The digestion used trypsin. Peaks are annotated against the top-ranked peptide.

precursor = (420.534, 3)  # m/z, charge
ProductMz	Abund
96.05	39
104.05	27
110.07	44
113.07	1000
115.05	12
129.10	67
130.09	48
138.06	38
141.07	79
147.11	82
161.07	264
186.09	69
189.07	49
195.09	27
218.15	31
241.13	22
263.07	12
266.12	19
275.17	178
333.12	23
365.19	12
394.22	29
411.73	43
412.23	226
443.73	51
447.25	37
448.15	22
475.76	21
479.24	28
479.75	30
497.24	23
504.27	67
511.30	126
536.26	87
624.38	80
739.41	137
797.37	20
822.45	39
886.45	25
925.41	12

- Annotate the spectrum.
  147.11 y1 +K, 218.15 y2 +A, 275.17 y3 +G, 412.23 y4 +H, 511.30 y5 +V, 624.38 y6 +L, 739.41 y7 +D, 886.45 y8 +M(ox), 443.73 y8 2+, 479.24 y9 2+ +A, 536.26 y11 2+ +GG, 189.07 b2 +GM, 129.10 y1-H2O, 130.09 y1-NH3, 394.22 y4-H2O, 822.45 y8-CH4SO, 411.73 y8-CH4SO 2+, 447.25 y9-CH4SO 2+, 504.27 y11-CH4SO 2+, 161.07 a2, 115.05 internal-GG, 186.09 internal-GGA, 195.09 internal-HG, 263.07 internal-M(ox)D, 266.12 internal-HGA, 333.12 internal-GGAM(ox), 365.19 internal-VHGA, 104.05 imm(M), 110.07 imm(H), 479.75 y9 2+ isotope

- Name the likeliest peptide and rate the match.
  GMGGAM(ox)DLVHGAK 99%

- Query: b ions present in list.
  b2.